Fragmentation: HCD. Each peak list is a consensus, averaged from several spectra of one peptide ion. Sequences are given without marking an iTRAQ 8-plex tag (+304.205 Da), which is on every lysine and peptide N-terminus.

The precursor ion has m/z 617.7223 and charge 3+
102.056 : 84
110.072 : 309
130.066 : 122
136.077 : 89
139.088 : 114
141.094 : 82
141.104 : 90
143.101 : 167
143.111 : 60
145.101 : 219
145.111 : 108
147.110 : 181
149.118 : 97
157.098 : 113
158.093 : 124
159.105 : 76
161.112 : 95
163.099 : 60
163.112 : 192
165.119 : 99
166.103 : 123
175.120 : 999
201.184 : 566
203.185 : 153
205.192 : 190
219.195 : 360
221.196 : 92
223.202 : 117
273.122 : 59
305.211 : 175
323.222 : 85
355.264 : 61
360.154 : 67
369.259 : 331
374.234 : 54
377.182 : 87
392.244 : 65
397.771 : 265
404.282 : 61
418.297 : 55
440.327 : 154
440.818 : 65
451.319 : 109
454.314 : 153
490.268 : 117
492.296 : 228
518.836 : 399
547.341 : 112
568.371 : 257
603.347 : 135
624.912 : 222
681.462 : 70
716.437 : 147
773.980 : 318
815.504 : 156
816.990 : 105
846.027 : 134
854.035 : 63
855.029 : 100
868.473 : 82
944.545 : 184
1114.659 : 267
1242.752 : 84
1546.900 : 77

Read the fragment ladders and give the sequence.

The neutral mass is 1850.145 Da for the 3+ precursor at m/z 617.7223.

y ions read from the C-terminal end; the starting point is water plus a proton (19.018):
y1 175.120: +156.102 = R
y3 377.182: +202.062 = a gap (could be A + M, or C + V, or D + S, in either order)
y4 490.268: +113.086 = L/I
y5 603.347: +113.079 = L/I
y6 716.437: +113.090 = L/I
y7 815.504: +99.067 = V
y8 944.545: +129.041 = E
y10 1114.659: +170.114 = a gap (could be A + V, or G + L/I, in either order)
Difference between MH+ and the last y ion: 736.49 = K(+304.21) with the terminal +304.21

Reading, N- to C-terminus: K[gap 170.114]EVLLL[gap 202.062]R (unresolved stretches are given as masses). Mass does not tell L from I, so L stands for either.

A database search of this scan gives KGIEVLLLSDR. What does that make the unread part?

- GI: calculated 170.106, observed 170.114
- SD: calculated 202.059, observed 202.062
Whole peptide: calculated 1850.145 Da, measured 1850.145.

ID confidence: 99%
Fragment assignments:
ion	m/z
y1	175.120
b4^2	518.836
b1^2	369.259
y10	1114.659
b2^2	397.771
b5^2	568.371
b6^2	624.912
y8	944.545
tag ion	305.211
y7	815.504
b3^2	454.314
y6	716.437
y5	603.347
y1-NH3	158.093
y4	490.268
y3	377.182
Imm-E	102.056
b7^2	681.462
y3-NH3	360.154
y2-NH3	273.122